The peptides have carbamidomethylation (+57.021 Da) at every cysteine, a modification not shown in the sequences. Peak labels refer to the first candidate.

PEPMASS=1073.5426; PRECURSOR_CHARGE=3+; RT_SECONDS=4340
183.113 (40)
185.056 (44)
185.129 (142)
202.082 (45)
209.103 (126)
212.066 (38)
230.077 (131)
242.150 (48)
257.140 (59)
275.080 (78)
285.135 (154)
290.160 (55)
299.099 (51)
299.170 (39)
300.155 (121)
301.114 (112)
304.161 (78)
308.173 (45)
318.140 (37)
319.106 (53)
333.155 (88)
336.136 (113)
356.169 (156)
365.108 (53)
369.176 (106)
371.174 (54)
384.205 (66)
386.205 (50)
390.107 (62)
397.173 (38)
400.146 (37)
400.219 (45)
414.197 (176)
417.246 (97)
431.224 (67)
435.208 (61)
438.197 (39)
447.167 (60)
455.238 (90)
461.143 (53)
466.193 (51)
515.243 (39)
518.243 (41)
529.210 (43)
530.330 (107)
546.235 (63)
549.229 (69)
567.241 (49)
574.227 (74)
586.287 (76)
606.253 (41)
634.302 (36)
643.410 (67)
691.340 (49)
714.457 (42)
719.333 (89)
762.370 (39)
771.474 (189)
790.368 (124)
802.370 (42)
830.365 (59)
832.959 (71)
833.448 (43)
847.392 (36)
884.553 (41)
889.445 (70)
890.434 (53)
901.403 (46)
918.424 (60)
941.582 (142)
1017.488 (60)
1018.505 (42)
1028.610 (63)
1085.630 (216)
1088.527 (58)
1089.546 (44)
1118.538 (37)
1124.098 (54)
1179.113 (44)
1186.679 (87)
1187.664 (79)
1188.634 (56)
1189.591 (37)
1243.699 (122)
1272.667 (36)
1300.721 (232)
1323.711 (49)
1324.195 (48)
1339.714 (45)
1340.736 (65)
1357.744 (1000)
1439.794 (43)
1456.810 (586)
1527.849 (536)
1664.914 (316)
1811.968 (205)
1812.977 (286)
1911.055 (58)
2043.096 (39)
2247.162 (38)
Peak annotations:
* 304.161 = y2 +ER
* 417.246 = y3 +L
* 530.330 = y4 +L
* 643.410 = y5 +L
* 714.457 = y6 +A
* 771.474 = y7 +G
* 884.553 = y8 +L
* 941.582 = y9 +G
* 1028.610 = y10 +S
* 1085.630 = y11 +G
* 1186.679 = y12 +T
* 1243.699 = y13 +G
* 1300.721 = y14 +G
* 1357.744 = y15 +G
* 1456.810 = y16 +V
* 1527.849 = y17 +A
* 1664.914 = y18 +H
* 832.959 = y18²⁺
* 1811.968 = y19 +F
* 1911.055 = y20 +V
* 1272.667 = y26²⁺
* 185.129 = b2 +LA
* 300.155 = b3 +D
* 414.197 = b4 +N
* 574.227 = b5 +C
* 400.219 = y3-NH3
* 1439.794 = y16-NH3
* 1179.113 = y24-NH3²⁺
* 397.173 = b4-NH3
* 386.205 = a4
* 546.235 = a5
* 202.082 = internal GSG
* 209.103 = internal HA
* 230.077 = internal DN
* 242.150 = internal LQ
* 257.140 = internal FH-CO
* 275.080 = internal NC
* 285.135 = internal FH
* 299.170 = internal GLQ
* 301.114 = internal ADN
* 308.173 = internal HAV
* 319.106 = internal CTG
* 333.155 = internal QGF
* 336.136 = internal GFM
* 356.169 = internal FHA
* 384.205 = internal VFH
* 390.107 = internal DNC
* 435.208 = internal GFMV
* 455.238 = internal VFHA
* 461.143 = internal ADNC
* 515.243 = internal MVFH
* 1812.977 = y19 isotope
Peptide matches:
  LADNCTGLQGFMVFHAVGGGTGSGLGALLLER - very strong, 99%
Elemental formula: C140H224N40O43S2 | Monoisotopic mass: 3217.6012 Da | Backbone bonds with an ion: 24 of 31 | Precursor neutral mass: 3217.606 Da

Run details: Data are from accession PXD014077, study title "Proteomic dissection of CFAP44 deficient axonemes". Derived from Leishmania mexicana MHOM/GT/2001/U1103. Conditions of this sample: strain: MHOM/GT/2001/U1103 Cas9 T7; material: flagellar skeletons (axonemes) of promastigotes; genotype: parental (Cas9 T7); extract: detergent- and salt-insoluble flagellar skeleton fraction. The digest was prepared with trypsin. Precursors were fragmented using HCD; instrument: Q Exactive.